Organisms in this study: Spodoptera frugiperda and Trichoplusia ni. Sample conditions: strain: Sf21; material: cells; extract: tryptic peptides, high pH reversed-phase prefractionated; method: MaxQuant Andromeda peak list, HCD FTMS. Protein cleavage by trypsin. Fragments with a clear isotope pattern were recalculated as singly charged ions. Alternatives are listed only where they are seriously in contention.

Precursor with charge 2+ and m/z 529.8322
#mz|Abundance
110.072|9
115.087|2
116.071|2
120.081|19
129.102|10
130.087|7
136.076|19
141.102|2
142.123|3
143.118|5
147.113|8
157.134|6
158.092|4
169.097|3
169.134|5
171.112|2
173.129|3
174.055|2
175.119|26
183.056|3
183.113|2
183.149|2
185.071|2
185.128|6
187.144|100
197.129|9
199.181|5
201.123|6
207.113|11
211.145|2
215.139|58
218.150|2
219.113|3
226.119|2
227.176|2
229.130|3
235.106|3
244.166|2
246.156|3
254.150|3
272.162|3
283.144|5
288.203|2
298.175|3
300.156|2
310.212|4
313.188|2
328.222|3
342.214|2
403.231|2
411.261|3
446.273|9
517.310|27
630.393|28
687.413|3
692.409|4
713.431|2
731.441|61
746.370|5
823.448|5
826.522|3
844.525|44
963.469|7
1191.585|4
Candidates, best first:
1. TLITLASLAR - 99%
Modifications: none | Error: +0.3 ppm | Bond coverage: 7 of 9 | Precursor neutral mass: 1057.650 Da
Annotation:
157.134 → internal LA-CO
158.092 → y1-NH3
173.129 → internal SL-CO
175.119 → y1
183.113 → internal SL-H2O
185.128 → internal LA
187.144 → a2
197.129 → b2-H2O
199.181 → internal LI-CO
201.123 → internal SL
215.139 → b2
227.176 → internal LI
229.130 → y2-NH3
246.156 → y2
254.150 → internal LAS-H2O
272.162 → internal LAS
310.212 → b3-H2O
328.222 → b3
342.214 → y3-NH3
411.261 → b4-H2O
446.273 → y4
517.310 → y5
630.393 → y6
713.431 → y7-H2O
731.441 → y7
826.522 → y8-H2O
844.525 → y8